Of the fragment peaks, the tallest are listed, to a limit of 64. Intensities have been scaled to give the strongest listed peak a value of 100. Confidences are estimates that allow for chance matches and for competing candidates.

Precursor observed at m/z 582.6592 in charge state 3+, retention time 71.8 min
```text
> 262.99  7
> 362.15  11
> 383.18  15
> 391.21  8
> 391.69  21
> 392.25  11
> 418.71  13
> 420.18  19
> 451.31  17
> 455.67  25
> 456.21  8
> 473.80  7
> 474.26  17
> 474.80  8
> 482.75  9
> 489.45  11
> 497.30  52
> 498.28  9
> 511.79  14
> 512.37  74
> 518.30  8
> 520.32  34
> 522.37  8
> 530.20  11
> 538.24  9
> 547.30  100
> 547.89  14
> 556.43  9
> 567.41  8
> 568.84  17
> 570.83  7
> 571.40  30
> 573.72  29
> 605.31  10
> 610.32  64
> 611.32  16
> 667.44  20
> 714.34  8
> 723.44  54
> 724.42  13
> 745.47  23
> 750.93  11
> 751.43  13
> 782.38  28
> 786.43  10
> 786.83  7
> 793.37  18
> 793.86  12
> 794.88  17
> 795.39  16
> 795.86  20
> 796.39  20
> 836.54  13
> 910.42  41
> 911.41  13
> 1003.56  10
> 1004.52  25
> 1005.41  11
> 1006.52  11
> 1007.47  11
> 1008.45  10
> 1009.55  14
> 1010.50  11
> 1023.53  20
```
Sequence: [TMTpro]-SQFDQLLLNHAR
How sure: 99%
Mods: a TMTpro tag on the N-terminus; Elemental formula: C71[13C]7H125N21[15N]2O22; Calculated mass: 1744.9545 Da; Error: +0.7 ppm; Matched intensity: 46%; Protein: FAD-binding protein (KY5_6471, A0A291QIE1); Observed mass: 1744.956 Da
Annotated peaks:
```text
> 262.99  7 [unassigned]
> 362.15  11 [y6++]
> 383.18  15 [y3]
> 391.21  8 [unassigned]
> 391.69  21 [unassigned]
> 392.25  11 [b1]
> 418.71  13 [y7++]
> 420.18  19 [unassigned]
> 451.31  17 [unassigned]
> 455.67  25 [unassigned]
> 456.21  8 [unassigned]
> 473.80  7 [y8-H2O++]
> 474.26  17 [unassigned]
> 474.80  8 [unassigned]
> 482.75  9 [y8++]
> 489.45  11 [unassigned]
> 497.30  52 [y4]
> 498.28  9 [y4 isotope]
> 511.79  14 [unassigned]
> 512.37  74 [b6++]
> 518.30  8 [unassigned]
> 520.32  34 [b2]
> 522.37  8 [unassigned]
> 530.20  11 [unassigned]
> 538.24  9 [unassigned]
> 547.30  100 [unassigned]
> 547.89  14 [unassigned]
> 556.43  9 [unassigned]
> 567.41  8 [unassigned]
> 568.84  17 [b7++]
> 570.83  7 [unassigned]
> 571.40  30 [unassigned]
> 573.72  29 [unassigned]
> 605.31  10 [unassigned]
> 610.32  64 [y5]
> 611.32  16 [y5 isotope]
> 667.44  20 [b3]
> 714.34  8 [unassigned]
> 723.44  54 [y6]
> 724.42  13 [y6 isotope]
> 745.47  23 [unassigned]
> 750.93  11 [b10++]
> 751.43  13 [unassigned]
> 782.38  28 [b4]
> 786.43  10 [b11++]
> 786.83  7 [unassigned]
> 793.37  18 [unassigned]
> 793.86  12 [unassigned]
> 794.88  17 [unassigned]
> 795.39  16 [unassigned]
> 795.86  20 [unassigned]
> 796.39  20 [unassigned]
> 836.54  13 [y7]
> 910.42  41 [b5]
> 911.41  13 [b5 isotope]
> 1003.56  10 [unassigned]
> 1004.52  25 [unassigned]
> 1005.41  11 [unassigned]
> 1006.52  11 [unassigned]
> 1007.47  11 [unassigned]
> 1008.45  10 [unassigned]
> 1009.55  14 [unassigned]
> 1010.50  11 [unassigned]
> 1023.53  20 [b6]
```

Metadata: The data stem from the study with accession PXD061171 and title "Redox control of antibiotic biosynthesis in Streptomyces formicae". Species of origin: Streptomyces formicae. Conditions of this sample: material: whole-cell biomass; medium: SFM agar; time: 5 days growth. Digestion enzyme: trypsin. Fragment spectra were generated by CID and measured on Orbitrap Eclipse. Fragments were measured at unit resolution, so match them within 0.5 m/z.